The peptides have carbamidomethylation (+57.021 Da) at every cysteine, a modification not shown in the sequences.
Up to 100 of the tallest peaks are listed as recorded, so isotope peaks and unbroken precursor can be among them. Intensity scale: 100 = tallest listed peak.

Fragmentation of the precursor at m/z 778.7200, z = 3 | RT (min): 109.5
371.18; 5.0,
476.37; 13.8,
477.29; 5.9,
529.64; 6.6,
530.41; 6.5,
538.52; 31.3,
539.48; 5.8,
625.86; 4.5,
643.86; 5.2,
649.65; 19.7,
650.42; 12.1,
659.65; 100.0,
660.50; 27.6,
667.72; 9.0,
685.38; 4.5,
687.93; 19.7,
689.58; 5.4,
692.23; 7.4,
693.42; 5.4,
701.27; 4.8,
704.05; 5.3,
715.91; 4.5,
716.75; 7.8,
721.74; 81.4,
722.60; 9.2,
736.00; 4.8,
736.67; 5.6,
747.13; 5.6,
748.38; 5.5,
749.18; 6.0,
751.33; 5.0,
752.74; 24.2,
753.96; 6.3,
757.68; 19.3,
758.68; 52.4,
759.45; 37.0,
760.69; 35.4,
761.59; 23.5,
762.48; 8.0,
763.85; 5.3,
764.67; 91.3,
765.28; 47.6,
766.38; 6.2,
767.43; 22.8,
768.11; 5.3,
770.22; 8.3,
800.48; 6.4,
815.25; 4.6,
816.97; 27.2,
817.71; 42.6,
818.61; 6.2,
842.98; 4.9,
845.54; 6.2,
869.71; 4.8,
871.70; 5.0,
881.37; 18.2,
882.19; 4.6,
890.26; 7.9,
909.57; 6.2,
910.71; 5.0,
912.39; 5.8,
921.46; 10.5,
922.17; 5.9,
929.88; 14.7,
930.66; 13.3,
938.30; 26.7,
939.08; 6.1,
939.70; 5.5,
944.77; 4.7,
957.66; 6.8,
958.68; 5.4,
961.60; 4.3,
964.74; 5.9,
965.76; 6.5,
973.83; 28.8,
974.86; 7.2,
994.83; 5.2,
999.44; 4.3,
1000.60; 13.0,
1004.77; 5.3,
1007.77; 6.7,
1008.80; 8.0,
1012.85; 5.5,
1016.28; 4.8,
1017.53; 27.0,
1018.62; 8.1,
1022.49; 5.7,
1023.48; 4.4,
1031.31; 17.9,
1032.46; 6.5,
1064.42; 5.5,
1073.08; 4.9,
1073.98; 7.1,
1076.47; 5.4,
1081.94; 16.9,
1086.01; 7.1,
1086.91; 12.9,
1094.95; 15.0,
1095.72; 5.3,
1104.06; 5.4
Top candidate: [+43.0058]-ETDANKLSDIEQRVSESIEK (prob. 75%) / none of these (prob. 25%)
Peak identities: 476.37 = y4, 538.52 = y9^2+, 659.65 = y11^2+ +IE, 816.97 = y14^2+ +LSD, 881.37 = y15^2+ +K, 938.30 = y16^2+ +N, 1031.31 = y18^2+ +DA, 687.93 = y18^3+, 1081.94 = y19^2+ +T, 721.74 = y19^3+, 1017.53 = b9, 929.88 = b16^2+, 1094.95 = b19^2+ +SIE, 649.65 = y17^3+ or b17^3+, 973.83 = y17^2+ or b17^2+, 477.29 = y4 M+1, 1018.62 = b9 M+1

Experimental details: The sample is from Bacillus subtilis subsp. subtilis str. 168. Recorded for this sample: strain: 168 trp+; material: cells; extract: Lys-C digest; method: LTQ Orbitrap Elite, CID. For these spectra the fragmentation method was CID. Fragment tolerance: 0.5 m/z.